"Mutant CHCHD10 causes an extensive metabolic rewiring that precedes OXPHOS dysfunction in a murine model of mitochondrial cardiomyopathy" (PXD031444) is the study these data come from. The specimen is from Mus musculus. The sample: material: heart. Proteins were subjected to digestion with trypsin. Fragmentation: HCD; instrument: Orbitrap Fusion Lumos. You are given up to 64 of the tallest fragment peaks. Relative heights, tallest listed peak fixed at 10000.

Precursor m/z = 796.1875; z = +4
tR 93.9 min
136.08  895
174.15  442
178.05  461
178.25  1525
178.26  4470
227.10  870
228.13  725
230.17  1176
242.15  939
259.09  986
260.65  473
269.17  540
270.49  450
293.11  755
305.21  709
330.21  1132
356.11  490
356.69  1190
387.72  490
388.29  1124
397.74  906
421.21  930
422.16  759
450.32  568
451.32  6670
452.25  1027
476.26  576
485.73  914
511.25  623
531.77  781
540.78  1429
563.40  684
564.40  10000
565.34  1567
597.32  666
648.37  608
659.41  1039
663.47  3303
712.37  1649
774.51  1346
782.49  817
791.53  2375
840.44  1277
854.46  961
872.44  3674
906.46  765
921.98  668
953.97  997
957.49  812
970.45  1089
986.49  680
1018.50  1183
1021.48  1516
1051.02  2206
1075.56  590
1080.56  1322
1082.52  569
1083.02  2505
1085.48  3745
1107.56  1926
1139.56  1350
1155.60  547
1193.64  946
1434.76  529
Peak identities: 564.40 (y2), 451.32 (y1), 1085.48 (b6), 872.44 (b9 2+), 663.47 (y3), 1083.02 (b12 2+), 791.53 (y4), 712.37 (b3), 565.34 (b2), 1021.48 (b6-CH4SO), 1139.56 (b13 2+), 774.51 (y4-NH3), 1080.56 (internal PEK[+304.2071]YEE), 1018.50 (b11 2+), 970.45 (b5), 659.41 (internal PEK[+304.2071]), 452.25 (b1), 953.97 (b10 2+), 259.09 (internal EE), 854.46 (internal EK[+304.2071]YE), 242.15 (internal LQ), 136.08 (Imm-Y), 227.10 (internal PE), 906.46 (b5-CH4SO), 422.16 (internal YEE), 293.11 (internal YE), 228.13 (internal QV), 305.21 (whole tag), 648.37 (b3-CH4SO)
Top candidate: [+304.2071]-M[+15.9949]LM[+15.9949]EEDPEK[+304.2071]YEELLQVIK[+304.2071]
Probability correct: 99%
Other possibilities: none close
Elemental formula: C123[13C]21H236N24[15N]6O44S2
Intensity explained: 62%
Bonds covered: 14 of 17
Protein match: NADPH-dependent 3-demethoxyubiquinone 3-hydroxylase, mitochondrial (Coq7, P97478)
Location: 155-172
Protein's organism: Mus musculus
Observed mass: 3180.721 Da